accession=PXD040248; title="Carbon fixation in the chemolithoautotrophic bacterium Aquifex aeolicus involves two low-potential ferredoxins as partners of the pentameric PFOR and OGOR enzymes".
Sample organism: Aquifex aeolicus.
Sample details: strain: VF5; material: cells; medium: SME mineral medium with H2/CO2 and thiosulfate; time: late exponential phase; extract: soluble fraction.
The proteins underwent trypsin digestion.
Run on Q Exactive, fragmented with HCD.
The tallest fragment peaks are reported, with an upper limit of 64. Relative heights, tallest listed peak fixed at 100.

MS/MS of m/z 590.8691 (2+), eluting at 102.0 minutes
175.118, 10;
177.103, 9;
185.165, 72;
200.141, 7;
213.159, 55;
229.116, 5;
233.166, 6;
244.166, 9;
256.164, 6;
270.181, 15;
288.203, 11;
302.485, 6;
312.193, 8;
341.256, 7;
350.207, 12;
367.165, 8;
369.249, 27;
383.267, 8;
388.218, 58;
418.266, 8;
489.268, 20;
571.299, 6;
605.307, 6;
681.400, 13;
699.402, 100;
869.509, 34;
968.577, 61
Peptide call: VIVGLPLTPSGK, probability 0.99
Elemental formula: C55H97N13O15; Error: +0.8 ppm; Matched intensity: 83%; Cleavages seen: 6 of 11; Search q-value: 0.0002; Organism: Aquifex aeolicus; Residues the ladder does not order: V1-I2, P6-L7, P9-K12
Fragment annotation:
388.218 → y4
489.268 → y5
699.402 → y7
350.207 → y7^2
869.509 → y9
968.577 → y10
213.159 → b2
369.249 → b4
681.400 → y7-18
185.165 → a2
341.256 → a4
270.181 → int(IVG)
312.193 → int(PLT)
383.267 → int(IVGL)